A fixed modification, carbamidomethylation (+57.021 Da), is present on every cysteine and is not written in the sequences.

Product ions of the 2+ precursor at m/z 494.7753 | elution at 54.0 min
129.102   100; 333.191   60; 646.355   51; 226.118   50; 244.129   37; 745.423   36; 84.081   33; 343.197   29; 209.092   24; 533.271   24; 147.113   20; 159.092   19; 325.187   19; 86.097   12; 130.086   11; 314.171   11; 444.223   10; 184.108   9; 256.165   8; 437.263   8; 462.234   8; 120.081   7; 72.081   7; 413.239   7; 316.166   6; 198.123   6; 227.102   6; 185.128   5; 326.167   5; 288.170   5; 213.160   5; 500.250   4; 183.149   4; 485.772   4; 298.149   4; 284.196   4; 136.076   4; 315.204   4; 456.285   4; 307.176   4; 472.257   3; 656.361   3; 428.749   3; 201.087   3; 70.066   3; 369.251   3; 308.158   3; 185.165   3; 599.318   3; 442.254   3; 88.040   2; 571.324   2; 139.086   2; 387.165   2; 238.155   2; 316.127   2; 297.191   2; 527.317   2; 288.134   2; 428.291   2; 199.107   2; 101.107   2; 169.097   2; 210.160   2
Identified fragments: {"147.113": "y1", "333.191": "y2", "462.234": "y3", "533.271": "y4", "646.355": "y5", "745.423": "y6", "437.263": "y7++", "244.129": "b2", "343.197": "b3", "456.285": "b4", "527.317": "b5", "656.361": "b6", "129.102": "y1-H2O", "130.086": "y1-NH3", "316.166": "y2-NH3", "444.223": "y3-H2O", "428.749": "y7-NH3++", "226.118": "b2-H2O", "227.102": "b2-NH3", "325.187": "b3-H2O", "326.167": "b3-NH3", "88.040": "a1", "315.204": "a3", "485.772": "precursor-H2O++", "185.128": "LA internal", "185.165": "VL-CO internal", "201.087": "AE internal", "213.160": "VL internal", "284.196": "VLA internal", "288.134": "EW-CO internal", "314.171": "LAE internal", "316.127": "EW internal", "387.165": "AEW internal", "413.239": "VLAE internal", "500.250": "LAEW internal", "72.081": "V immonium", "84.081": "K-NH3 immonium", "86.097": "L/I immonium", "101.107": "K immonium", "159.092": "W immonium"}
Candidates, best first:
1) DKVLAEWK 99%
PTMs: none
Theoretical neutral mass: 987.5389 Da
Explained intensity: 85%
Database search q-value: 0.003
Precursor neutral mass: 987.536 Da
Order taken from the database: none

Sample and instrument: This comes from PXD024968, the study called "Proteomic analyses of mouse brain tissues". The sample derives from Mus musculus. enzyme=trypsin. Instrument = Q Exactive HF; fragmentation = HCD.